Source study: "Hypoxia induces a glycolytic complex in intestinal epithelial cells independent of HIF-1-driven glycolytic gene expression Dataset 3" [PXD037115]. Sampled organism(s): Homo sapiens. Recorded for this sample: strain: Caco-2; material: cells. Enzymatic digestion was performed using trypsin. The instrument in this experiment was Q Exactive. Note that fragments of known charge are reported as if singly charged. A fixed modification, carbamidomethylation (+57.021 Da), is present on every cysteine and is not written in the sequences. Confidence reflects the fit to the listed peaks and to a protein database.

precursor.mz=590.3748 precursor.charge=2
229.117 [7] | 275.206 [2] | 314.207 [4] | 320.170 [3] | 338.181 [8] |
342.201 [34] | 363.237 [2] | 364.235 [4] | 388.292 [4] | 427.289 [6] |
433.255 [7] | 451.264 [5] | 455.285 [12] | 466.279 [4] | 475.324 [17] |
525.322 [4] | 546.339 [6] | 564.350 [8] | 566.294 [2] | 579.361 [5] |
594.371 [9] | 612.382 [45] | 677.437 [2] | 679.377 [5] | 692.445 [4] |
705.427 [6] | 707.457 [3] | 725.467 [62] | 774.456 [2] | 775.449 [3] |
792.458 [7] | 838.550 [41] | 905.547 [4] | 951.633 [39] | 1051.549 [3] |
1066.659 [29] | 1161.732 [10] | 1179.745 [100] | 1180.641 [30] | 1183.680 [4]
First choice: LDIIIHSLKK, 99%
PTMs: none; Elemental formula: C55H98N14O14; Theoretical neutral mass: 1178.7387 Da; Precursor mass error: -3.1 ppm; Matched intensity: 84%; Cleavages seen: 8 of 9; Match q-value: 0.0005; Protein's organism: Homo sapiens; Peptide ends: one end was not made by the enzyme
Matched peaks: {"precursor": 1179.75, "y6": 725.47, "y5": 612.38, "y7": 838.55, "y8": 951.63, "b3": 342.20, "y9": 1066.66, "y4": 475.32, "b4": 455.29, "y5-H2O": 594.37, "IHS internal": 338.18, "b2": 229.12, "b7": 792.46, "b6": 705.43, "a4": 427.29, "IIHS internal": 451.26, "HSLK internal": 466.28, "a3": 314.21, "IIH internal": 364.24, "b8": 905.55, "y9-NH3++": 525.32, "y3": 388.29, "y6-H2O": 707.46, "IHS-H2O internal": 320.17, "y2": 275.21, "b7-H2O": 774.46, "y6++": 363.24, "a6": 677.44}